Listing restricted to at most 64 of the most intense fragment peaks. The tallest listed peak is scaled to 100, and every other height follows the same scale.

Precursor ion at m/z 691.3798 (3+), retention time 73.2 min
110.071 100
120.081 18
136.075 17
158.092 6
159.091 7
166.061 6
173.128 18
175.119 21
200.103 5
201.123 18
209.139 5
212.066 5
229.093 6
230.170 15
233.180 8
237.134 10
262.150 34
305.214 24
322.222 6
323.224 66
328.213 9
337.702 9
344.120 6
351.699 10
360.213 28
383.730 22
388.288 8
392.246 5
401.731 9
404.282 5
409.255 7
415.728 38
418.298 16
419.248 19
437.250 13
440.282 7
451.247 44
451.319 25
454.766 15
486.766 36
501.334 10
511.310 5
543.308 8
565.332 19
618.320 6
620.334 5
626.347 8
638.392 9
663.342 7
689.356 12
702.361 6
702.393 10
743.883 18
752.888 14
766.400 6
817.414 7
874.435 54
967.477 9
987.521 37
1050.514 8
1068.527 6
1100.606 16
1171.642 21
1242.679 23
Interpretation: (+304.21)-LM(+15.99)HQAALLGQALQDSR, confident, 99%
Modified residues: a TMTpro tag on the N-terminus and oxidation on M2; Elemental formula: C82[13C]7H151N25[15N]2O27S; Order not shown by the fragments: L12-D14
Explained peaks: 110.07: immonium H; 158.09: y1-NH3; 175.12: y1; 200.10: internal QA; 262.15: y2; 305.21: whole tag; 351.70: b3^2+; 415.73: b4^2+; 418.30: b1; 451.25: b5^2+; 486.77: b6^2+; 501.33: b2-CH4SO; 543.31: b7^2+; 565.33: b2; 618.32: y5; 638.39: b3-CH4SO; 689.36: y6; 702.39: b3; 817.41: y7; 874.44: y8; 987.52: y9; 1100.61: y10; 1171.64: y11; 1242.68: y12

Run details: The sample material stems from Homo sapiens. Digestion enzyme: trypsin. Data were collected with HCD fragmentation on Orbitrap Exploris 480.